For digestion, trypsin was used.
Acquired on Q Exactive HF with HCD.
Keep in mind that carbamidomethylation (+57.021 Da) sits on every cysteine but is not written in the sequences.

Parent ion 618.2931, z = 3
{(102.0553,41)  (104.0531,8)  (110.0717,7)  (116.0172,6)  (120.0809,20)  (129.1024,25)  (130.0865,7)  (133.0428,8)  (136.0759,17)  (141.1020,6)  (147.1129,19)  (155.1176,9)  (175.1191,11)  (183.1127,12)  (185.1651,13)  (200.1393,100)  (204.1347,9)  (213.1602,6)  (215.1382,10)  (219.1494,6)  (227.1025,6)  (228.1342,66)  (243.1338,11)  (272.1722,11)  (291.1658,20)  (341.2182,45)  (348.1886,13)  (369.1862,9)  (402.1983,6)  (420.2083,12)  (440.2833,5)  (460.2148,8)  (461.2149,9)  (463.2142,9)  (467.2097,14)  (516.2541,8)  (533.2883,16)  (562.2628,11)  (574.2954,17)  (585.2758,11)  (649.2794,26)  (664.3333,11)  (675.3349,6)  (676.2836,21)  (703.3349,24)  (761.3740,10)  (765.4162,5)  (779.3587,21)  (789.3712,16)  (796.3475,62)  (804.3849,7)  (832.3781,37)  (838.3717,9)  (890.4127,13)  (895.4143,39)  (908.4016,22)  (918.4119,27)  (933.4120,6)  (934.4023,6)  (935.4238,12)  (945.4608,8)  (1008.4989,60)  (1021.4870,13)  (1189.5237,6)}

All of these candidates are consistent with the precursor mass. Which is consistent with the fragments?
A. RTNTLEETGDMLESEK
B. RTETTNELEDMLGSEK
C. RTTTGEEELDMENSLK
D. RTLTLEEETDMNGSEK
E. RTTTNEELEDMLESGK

E. b and y ions matched to peaks: 4 for A, 12 for B, 1 for C, 3 for D and 14 for E.

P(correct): 0.99
Ion assignments:
E immonium	102.0553
M immonium	104.0531
y1-H2O	129.1024
y1-NH3	130.0865
y1	147.1129
y2	204.1347
y3	291.1658
y4-H2O	402.1983
y4	420.2083
y5	533.2883
b5	574.2954
y6	664.3333
b6	703.3349
y7	779.3587
a7	804.3849
b7	832.3781
y8	908.4016
b8	945.4608
y9	1021.4870
b10	1189.5237